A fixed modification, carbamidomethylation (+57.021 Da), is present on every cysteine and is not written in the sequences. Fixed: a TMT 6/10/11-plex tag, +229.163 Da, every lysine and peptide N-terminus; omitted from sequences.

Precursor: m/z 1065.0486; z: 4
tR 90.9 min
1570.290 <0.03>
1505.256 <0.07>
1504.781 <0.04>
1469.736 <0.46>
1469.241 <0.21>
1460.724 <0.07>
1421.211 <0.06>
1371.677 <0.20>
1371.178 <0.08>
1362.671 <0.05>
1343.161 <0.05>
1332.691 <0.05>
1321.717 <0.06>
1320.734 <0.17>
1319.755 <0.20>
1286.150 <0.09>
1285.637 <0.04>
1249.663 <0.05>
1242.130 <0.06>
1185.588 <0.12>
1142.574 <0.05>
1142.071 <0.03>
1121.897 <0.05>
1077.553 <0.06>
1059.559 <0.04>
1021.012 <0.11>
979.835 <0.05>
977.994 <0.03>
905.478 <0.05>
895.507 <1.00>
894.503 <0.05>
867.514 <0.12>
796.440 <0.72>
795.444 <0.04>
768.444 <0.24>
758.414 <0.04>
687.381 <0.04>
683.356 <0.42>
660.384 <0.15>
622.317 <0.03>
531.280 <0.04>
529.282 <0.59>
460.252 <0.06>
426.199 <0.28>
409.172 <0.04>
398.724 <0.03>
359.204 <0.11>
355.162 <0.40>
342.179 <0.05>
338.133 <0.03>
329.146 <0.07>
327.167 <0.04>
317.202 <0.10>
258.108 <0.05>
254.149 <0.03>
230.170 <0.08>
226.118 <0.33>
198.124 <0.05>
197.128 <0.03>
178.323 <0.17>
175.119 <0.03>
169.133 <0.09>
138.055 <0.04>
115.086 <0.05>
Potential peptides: {"SPDPGIVPQEAPVGNSLSELSEENFDGKFANLTPSR": "99%"}
Molecular formula: C181[13C]8H296N46[15N]2O63 | Monoisotopic mass: 4256.1643 Da | Precursor error: +0.2 ppm | Explained intensity: 86% | Cleavages seen: 21 of 35 | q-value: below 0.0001 | Protein match: Protein transport protein Sec16A (SEC16A, O15027) | Protein positions: 2022-2057 | Species: Homo sapiens | Observed mass: 4256.165 Da
Labelled peaks: int. VP-CO (169.133), y1 (175.119), int. VP (197.128), int. PQ-CO (198.124), int. PQ (226.118), tag ion (230.170), int. PVG (254.149), int. QE (258.108), b1 (317.202), int. QEA (329.146), y3-NH3 (342.179), int. PQE (355.162), y3 (359.204), int. PQEA (426.199), y4 (460.252), b3 (529.282), int. PQEAPV (622.317), y10++ (660.384), b5 (683.356), y6 (687.381), y7 (758.414), a6 (768.444), b6 (796.440), a7 (867.514), b7 (895.507), y8 (905.478), y25+++ (979.835), y16++ (1021.012), y17++ (1077.553), y18++ (1142.071), y18++ isotope (1142.574), y19++ (1185.588), y20++ (1242.130), b10 (1249.663), y21++ (1285.637), y21++ isotope (1286.150), y10 (1319.755), y23-NH3++ (1362.671), y23++ (1371.178), y23++ isotope (1371.677), y25-NH3++ (1460.724), y25++ (1469.241), y25++ isotope (1469.736)

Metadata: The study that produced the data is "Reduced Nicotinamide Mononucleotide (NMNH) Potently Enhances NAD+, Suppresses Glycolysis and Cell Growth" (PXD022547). Derived from Homo sapiens. Sample details: material: cultured cells. Protease used: trypsin. Recorded with HCD fragmentation (instrument: Orbitrap Fusion Lumos).